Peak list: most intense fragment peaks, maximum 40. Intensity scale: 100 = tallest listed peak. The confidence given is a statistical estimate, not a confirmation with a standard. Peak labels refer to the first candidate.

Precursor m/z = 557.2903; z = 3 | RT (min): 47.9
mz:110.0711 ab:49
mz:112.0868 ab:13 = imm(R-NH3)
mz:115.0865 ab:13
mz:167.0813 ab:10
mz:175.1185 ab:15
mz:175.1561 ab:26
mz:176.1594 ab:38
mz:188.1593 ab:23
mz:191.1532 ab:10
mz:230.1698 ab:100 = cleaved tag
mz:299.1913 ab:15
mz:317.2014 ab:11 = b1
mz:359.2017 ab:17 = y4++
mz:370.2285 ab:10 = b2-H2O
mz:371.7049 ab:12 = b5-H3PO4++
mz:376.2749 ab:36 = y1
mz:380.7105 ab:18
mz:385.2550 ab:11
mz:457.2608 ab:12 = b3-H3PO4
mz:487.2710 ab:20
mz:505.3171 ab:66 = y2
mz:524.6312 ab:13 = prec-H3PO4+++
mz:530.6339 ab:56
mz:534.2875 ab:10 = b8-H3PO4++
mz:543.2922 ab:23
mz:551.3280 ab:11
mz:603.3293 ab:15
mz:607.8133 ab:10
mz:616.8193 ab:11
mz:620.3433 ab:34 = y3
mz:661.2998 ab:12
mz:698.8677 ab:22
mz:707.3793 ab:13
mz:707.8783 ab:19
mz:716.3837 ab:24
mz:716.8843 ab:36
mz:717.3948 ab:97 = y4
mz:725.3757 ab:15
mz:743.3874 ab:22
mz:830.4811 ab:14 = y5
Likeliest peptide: [TMT6plex]-SAS[Phospho]ERLPDEK[TMT6plex]
ID confidence: medium
Could also be: [TMT6plex]-S[Phospho]ASERLPDEK[TMT6plex] (very low)
Positional isomers that this scan does not fully resolve.
Neutral mass: 1668.849 Da

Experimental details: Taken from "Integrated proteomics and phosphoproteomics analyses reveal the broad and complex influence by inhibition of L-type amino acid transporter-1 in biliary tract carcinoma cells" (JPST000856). Sample species: Homo sapiens. Conditions of this sample: strain: KKU-213; material: biliary tract cancer cells; extract: IMAC phosphopeptide enrichment. Enzyme: trypsin. Acquired on Q Exactive.